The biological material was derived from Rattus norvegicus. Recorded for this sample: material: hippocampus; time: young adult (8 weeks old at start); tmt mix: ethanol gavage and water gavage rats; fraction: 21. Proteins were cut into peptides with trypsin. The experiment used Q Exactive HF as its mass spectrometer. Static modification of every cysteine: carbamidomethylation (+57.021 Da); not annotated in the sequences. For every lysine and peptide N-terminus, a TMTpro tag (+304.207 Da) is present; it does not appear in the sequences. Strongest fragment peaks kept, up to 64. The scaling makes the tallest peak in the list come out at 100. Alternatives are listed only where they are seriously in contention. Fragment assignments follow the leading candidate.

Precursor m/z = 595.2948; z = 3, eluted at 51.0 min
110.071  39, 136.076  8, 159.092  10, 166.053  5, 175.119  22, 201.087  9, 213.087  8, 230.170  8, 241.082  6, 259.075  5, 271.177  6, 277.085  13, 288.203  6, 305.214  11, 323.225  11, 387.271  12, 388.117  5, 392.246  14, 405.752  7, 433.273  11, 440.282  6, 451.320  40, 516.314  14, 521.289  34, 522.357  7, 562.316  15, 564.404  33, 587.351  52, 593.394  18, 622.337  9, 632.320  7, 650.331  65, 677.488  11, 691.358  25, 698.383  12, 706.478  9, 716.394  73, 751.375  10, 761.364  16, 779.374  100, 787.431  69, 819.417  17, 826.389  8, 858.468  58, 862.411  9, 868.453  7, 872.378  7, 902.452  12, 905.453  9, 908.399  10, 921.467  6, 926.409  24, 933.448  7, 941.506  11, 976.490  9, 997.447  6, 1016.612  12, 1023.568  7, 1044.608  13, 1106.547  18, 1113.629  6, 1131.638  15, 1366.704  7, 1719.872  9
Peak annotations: 175.12 is y1; 201.09 is int. AE; 259.08 is int. EM[+15.9949]-18; 271.18 is y2-17; 277.09 is int. EM[+15.9949]; 288.20 is y2; 305.21 is whole tag; 387.27 is y3; 392.25 is b1; 516.31 is y4; 521.29 is b2; 587.35 is y5; 622.34 is a3; 632.32 is b3-18; 650.33 is b3; 698.38 is y6-18; 716.39 is y6; 751.38 is a4; 761.36 is b4-18; 779.37 is b4; 787.43 is y7; 858.47 is y8; 862.41 is b5-64; 908.40 is b5-18; 926.41 is b5; 933.45 is b6-64; 941.51 is y9-64; 997.45 is b6
Possible identities:
1. SEEEM[+15.9949]AAEAEVLR 99%
Molecular formula: C67[13C]7H123N17[15N]2O29S
Calculated mass: 1782.8630 Da
Share of listed intensity explained: 61%
Cleavages seen: 12 of 12
Measured neutral mass: 1782.863 Da
Stretches of unproven order: none